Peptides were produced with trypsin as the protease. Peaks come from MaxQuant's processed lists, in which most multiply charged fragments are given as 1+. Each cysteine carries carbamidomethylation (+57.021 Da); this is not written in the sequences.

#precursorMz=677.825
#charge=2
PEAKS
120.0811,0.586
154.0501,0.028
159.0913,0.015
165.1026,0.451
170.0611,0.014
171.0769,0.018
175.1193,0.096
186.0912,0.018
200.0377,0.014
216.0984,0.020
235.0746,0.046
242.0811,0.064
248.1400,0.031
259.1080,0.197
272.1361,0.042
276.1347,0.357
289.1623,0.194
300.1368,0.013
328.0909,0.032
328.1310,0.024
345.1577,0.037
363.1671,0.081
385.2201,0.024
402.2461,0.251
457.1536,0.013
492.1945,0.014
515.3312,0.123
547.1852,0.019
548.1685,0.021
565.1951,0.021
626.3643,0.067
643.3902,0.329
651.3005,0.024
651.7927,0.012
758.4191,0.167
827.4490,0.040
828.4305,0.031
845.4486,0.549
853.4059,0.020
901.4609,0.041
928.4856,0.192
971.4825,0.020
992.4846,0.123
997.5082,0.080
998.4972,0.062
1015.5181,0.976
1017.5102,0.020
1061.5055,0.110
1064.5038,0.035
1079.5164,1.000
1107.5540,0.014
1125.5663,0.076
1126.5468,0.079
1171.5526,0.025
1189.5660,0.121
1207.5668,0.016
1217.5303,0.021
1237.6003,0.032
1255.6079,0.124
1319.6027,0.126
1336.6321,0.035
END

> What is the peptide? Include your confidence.
FQSM[+15.9949]SDQIINR (near certain, 99%)

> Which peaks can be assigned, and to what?
immonium F at 120.08, y1 at 175.12, int. QS at 216.10, int. SM[+15.9949] at 235.07, a2 at 248.14, b2-NH3 at 259.11, y2-NH3 at 272.14, b2 at 276.13, y2 at 289.16, b3-H2O at 345.16, b3 at 363.17, y3-NH3 at 385.22, y3 at 402.25, b4-H2O at 492.19, y4 at 515.33, y5-NH3 at 626.36, y5 at 643.39, y6 at 758.42, y7 at 845.45, y8-CH4SO at 928.49, y8 at 992.48, y9-CH4SO at 1015.52, y9-H2O at 1061.51, y9 at 1079.52, y10-H2O at 1189.57, y10 at 1207.57